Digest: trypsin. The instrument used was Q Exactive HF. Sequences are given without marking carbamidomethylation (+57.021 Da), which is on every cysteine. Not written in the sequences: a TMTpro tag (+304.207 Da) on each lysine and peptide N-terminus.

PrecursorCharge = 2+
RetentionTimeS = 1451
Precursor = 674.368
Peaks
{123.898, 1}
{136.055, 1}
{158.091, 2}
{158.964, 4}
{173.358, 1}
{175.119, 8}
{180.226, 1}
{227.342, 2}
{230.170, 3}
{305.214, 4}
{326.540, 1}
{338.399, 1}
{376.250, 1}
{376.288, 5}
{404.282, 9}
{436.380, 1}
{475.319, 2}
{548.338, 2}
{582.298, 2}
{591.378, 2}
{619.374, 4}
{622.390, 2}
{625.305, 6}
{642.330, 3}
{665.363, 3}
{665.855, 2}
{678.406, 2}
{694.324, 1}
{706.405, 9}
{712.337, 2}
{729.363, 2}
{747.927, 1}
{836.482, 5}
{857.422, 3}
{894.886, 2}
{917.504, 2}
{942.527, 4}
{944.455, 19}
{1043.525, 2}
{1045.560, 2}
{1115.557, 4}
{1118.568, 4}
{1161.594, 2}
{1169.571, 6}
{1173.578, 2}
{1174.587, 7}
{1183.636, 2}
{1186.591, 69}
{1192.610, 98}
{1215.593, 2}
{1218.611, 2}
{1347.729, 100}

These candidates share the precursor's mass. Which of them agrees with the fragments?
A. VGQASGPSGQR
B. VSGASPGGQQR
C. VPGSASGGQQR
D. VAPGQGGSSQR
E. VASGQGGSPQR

Candidate B: VSGASPGGQQR. Matching b and y ions: 4 for A, 11 for B, 5 for C, 5 for D and 7 for E.

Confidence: firm, 99%
Labelled peaks: {"158.091": "y1-NH3+", "175.119": "y1+", "305.214": "intact tag", "376.288": "a1+", "404.282": "b1+", "548.338": "b3+", "591.378": "a4+", "619.374": "b4+", "625.305": "y6-NH3+", "642.330": "y6+", "665.363": "precursor-H2O++", "665.855": "precursor-NH3++", "678.406": "a5+", "706.405": "b5+", "712.337": "y7-NH3+", "729.363": "y7+", "857.422": "y9+", "917.504": "b8+", "944.455": "y10+", "1045.560": "b9+", "1347.729": "precursor+"}